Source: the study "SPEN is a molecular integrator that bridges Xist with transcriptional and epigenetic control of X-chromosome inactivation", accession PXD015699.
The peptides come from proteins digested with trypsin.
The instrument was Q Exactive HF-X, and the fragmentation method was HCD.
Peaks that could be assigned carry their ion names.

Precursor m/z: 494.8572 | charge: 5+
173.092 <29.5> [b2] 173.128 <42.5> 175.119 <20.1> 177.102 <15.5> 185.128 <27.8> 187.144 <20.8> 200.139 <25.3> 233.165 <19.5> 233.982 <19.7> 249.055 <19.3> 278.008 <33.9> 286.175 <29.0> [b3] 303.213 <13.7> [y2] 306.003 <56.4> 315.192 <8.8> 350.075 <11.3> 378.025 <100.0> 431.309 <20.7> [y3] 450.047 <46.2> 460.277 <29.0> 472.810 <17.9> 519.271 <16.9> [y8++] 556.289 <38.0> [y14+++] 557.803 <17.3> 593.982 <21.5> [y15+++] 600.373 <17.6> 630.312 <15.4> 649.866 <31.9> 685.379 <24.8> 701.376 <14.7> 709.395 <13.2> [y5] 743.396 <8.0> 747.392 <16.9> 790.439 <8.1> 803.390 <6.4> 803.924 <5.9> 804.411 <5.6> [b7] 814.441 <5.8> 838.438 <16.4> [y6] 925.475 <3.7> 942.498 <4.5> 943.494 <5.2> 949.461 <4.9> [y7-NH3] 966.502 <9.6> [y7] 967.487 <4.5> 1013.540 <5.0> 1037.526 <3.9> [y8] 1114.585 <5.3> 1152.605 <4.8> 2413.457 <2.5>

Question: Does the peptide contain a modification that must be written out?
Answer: Modifications to report: none.

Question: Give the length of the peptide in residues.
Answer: Residue count: 21.

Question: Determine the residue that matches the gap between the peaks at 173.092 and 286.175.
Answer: A gap of 113.083 fits leucine or isoleucine (L/I), residue mass 113.084.

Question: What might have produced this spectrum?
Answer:
  TALFEEISRSGELAQEYDKRK (very high, 99%)

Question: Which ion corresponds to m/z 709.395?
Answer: The peak at m/z 709.395 is assigned to y5, which represents the last 5 residues (YDKRK), charge 1+.

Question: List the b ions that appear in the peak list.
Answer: b2, b3 and b7.

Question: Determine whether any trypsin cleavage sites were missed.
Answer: The enzyme failed to cut after R9, K19 and R20, giving a count of 3.